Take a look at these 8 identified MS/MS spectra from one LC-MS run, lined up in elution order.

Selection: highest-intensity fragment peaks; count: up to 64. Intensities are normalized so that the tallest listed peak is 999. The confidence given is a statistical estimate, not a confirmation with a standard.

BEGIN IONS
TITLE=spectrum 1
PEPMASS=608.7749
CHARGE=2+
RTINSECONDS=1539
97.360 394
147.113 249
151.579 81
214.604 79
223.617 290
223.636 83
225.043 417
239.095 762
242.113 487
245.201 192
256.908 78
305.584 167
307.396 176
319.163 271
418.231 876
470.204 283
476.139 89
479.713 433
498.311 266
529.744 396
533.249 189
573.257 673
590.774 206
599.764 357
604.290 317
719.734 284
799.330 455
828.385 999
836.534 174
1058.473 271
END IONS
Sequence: ASTESHADVGDK [0.99]
PTMs: none
Elemental formula: C48H77N15O22
Matched intensity: 58%
Residues whose order the peaks leave open: T3-E4, S5-H6, G10-D11
Fragment matches: 147.113 y1, 242.113 b3-H2O, 319.163 y3, 418.231 y4, 470.204 y9-H2O++, 529.744 y10++, 533.249 y5, 573.257 y11++, 599.764 precursor-H2O++, 604.290 y6, 799.330 b8, 828.385 y8, 1058.473 y10

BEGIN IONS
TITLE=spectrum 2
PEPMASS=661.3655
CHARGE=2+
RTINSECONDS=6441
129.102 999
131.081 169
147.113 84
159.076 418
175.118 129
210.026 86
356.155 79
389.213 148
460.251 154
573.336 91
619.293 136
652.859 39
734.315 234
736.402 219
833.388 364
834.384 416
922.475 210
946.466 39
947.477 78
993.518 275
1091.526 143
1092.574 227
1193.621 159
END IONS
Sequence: KTVAWYLANQK [0.99]
PTMs: none
Elemental formula: C62H96N16O16
Matched intensity: 53%
Residues whose order the peaks leave open: N9-Q10
Fragment matches: 129.102 y1-H2O, 147.113 y1, 389.213 y3, 460.251 y4, 573.336 y5, 652.859 precursor-NH3++, 736.402 y6, 922.475 y7, 993.518 y8, 1092.574 y9, 1193.621 y10

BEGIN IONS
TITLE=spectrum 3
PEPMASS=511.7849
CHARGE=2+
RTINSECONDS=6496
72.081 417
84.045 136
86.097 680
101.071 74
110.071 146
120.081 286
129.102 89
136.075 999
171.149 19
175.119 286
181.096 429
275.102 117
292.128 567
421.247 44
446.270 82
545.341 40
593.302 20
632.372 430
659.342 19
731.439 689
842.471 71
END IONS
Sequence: YQVSVASLR [0.99]
PTMs: none
Elemental formula: C45H75N13O14
Matched intensity: 82%
Residues whose order the peaks leave open: Y1-Q2, A6-L8
Fragment matches: 72.081 imm V, 84.045 imm Q-NH3, 86.097 imm L/I, 101.071 imm Q, 136.075 imm Y, 175.119 y1, 275.102 b2-NH3, 292.128 b2, 421.247 y8-H2O++, 446.270 y4, 545.341 y5, 632.372 y6, 731.439 y7, 842.471 y8-NH3

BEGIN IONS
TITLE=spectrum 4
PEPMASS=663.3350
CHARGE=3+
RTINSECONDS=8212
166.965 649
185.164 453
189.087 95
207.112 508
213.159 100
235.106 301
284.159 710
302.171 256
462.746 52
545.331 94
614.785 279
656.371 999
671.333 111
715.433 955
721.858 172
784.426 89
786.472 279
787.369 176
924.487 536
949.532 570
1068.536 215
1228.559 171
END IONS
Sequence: STLLMTLC[+57.0215]GSPQAHSGSIK [0.90]
PTMs: carbamidomethylation on C8
Elemental formula: C83H142N24O28S2
Matched intensity: 36%
Residues whose order the peaks leave open: S1-T2, G9-S10, P11-K19
Fragment matches: 189.087 b2, 284.159 b3-H2O, 302.171 b3, 462.746 y9++, 614.785 y12++, 671.333 y13++, 721.858 y14++, 787.369 y15++, 924.487 y9, 1068.536 y11, 1228.559 y12

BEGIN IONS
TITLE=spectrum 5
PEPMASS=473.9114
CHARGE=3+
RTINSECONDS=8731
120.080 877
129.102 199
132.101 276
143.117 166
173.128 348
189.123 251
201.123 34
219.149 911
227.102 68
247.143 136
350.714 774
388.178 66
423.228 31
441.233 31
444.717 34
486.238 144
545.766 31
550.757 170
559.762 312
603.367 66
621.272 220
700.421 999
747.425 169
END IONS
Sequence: RPDDHPGLTELGL [0.99]
PTMs: none
Elemental formula: C61H98N18O21
Matched intensity: 23%
Residues whose order the peaks leave open: R1-H5, P6-G7, T9-E10
Fragment matches: 132.101 y1, 189.123 y2, 388.178 b7++, 444.717 b8++, 486.238 b9-H2O++, 550.757 b10-H2O++, 559.762 b10++, 621.272 b5

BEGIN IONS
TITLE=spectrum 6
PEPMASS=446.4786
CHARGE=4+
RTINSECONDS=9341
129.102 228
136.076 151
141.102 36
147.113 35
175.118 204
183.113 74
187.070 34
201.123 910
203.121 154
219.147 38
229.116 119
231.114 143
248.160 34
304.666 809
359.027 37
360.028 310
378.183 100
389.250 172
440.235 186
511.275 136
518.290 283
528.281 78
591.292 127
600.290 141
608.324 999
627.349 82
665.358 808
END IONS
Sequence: MVFVNLGEDGLPAAHGR [0.90]
PTMs: none
Elemental formula: C78H123N23O23S
Matched intensity: 45%
Residues whose order the peaks leave open: M1-V2, V4-N5, L6-L11, A14-G16
Fragment matches: 175.118 y1, 187.070 internal-GE, 203.121 a2, 231.114 b2, 304.666 y6++, 378.183 b3, 440.235 y4, 511.275 y5, 591.292 b5, 608.324 y6

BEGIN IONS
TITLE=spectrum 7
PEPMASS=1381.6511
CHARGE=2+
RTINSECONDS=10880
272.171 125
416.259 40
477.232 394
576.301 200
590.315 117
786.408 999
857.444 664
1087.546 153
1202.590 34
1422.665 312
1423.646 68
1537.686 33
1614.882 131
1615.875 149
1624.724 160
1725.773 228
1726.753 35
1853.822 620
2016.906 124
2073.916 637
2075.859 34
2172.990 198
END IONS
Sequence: IYAEIVGYGATSDGYDMVAPSGEGAIR [0.99]
PTMs: none
Elemental formula: C121H184N30O42S
Matched intensity: 86%
Residues whose order the peaks leave open: I1-E4, V6-G7, G9-A10, G14-Y15, M17-V18, S21-E23, G24-R27
Fragment matches: 416.259 y4, 477.232 b4, 590.315 b5, 786.408 y8, 857.444 y9, 1087.546 y11, 1202.590 y12, 1422.665 y14, 1537.686 y15, 1624.724 y16, 1725.773 y17, 1853.822 y19, 2016.906 y20, 2073.916 b20, 2172.990 y22

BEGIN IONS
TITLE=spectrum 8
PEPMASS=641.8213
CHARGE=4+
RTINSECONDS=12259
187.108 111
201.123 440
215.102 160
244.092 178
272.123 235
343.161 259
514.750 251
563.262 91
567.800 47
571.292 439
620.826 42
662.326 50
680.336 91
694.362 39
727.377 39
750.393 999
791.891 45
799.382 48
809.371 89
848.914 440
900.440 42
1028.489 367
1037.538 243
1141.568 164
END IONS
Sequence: VDGAVVDKDFMFVLGATHVC[+57.0215]QAGK [0.90]
PTMs: carbamidomethylation on C20
Elemental formula: C113H178N30O34S2
Matched intensity: 50%
Residues whose order the peaks leave open: V1-D2, V5-M11, G15-A16, C20-K24
Fragment matches: 187.108 a2, 215.102 b2, 244.092 internal-DGA, 272.123 b3, 343.161 b4, 514.750 y10++, 563.262 y5, 571.292 y11++, 620.826 y12++, 662.326 y6, 694.362 y13++, 799.382 y7, 900.440 y8, 1028.489 y10, 1141.568 y11

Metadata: Derived from Pseudomonas putida KT2440. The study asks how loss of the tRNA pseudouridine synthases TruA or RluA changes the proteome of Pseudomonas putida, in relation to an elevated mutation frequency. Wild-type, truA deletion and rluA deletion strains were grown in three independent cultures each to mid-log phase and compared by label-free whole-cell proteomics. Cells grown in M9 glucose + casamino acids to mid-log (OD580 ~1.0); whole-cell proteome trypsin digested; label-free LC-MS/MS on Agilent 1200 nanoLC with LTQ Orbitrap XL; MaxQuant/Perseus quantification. Recorded for this sample: strain: PaW85 (KT2440 isogenic); material: whole cells; genotype: rluA deletion; medium: M9 glucose + casamino acids; time: mid-log phase. Proteins were cut into peptides with trypsin. Acquisition instrument: LTQ Orbitrap XL.